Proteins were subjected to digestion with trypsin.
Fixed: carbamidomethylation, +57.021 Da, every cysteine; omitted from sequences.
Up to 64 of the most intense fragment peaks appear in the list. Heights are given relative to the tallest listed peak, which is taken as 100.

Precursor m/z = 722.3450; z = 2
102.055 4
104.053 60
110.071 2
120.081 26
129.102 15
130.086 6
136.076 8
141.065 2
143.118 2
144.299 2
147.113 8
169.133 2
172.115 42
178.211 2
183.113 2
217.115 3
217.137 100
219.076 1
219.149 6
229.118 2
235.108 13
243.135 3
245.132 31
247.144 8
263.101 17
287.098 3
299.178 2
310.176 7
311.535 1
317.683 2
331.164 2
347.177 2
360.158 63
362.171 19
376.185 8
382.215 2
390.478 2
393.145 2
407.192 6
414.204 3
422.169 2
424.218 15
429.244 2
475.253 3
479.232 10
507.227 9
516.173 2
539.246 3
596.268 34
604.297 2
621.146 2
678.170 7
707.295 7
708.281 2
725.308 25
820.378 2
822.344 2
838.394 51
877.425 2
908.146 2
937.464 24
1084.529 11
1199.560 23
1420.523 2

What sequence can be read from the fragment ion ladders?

Precursor at m/z 722.3450 and 2+, hence neutral mass 1442.675 Da.

From the C-terminus, the y series, with water plus one proton (19.018) as its origin:
y1 147.113: +128.095 = K
y2 310.176: +163.063 = Y
y3 424.218: +114.042 = N
y4 539.246: +115.028 = D
y5 596.268: +57.022 = G
y6 725.308: +129.040 = E
y7 838.394: +113.086 = L/I
y8 937.464: +99.070 = V
y9 1084.529: +147.065 = F
y10 1199.560: +115.031 = D
End of the y ladder to MH+: 244.12 = possibly F + P, or L/I + M (order not shown)

b ladder, starting at 1.007 for a proton, read from the N-terminus:
b2 245.132: +244.125 = possibly F + P, or L/I + M (order not shown)
b3 360.158: +115.026 = D
b4 507.227: +147.069 = F

Reading, N- to C-terminus: (244.125 Da)DFVLEGDNYK (unresolved stretches are given as masses). Any L could be I.

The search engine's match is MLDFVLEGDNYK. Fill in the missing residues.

ML weighs 244.125, for the gap of 244.125.
Calculated mass 1442.675 Da; observed 1442.675 Da.

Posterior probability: 0.99
Peak annotations:
y1 +K: 147.113
y2 +Y: 310.176
y3 +N: 424.218
y4 +D: 539.246
y5 +G: 596.268
y6 +E: 725.308
y7 +L: 838.394
y8 +V: 937.464
y9 +F: 1084.529
y10 +D: 1199.560
b2 +ML: 245.132
b3 +D: 360.158
b4 +F: 507.227
y1-18: 129.102
y1-17: 130.086
y3-17: 407.192
y6-18: 707.295
y6-17: 708.281
y7-18: 820.378
a2: 217.137
a4: 479.232
int FV-28: 219.149
int LD: 229.118
int DF-28: 235.108
int LE: 243.135
int FV: 247.144
int DF: 263.101
int GDN: 287.098
int DFV: 362.171
int LDF: 376.185
int LDFV: 475.253
immonium E: 102.055
immonium M: 104.053
immonium F: 120.081
immonium Y: 136.076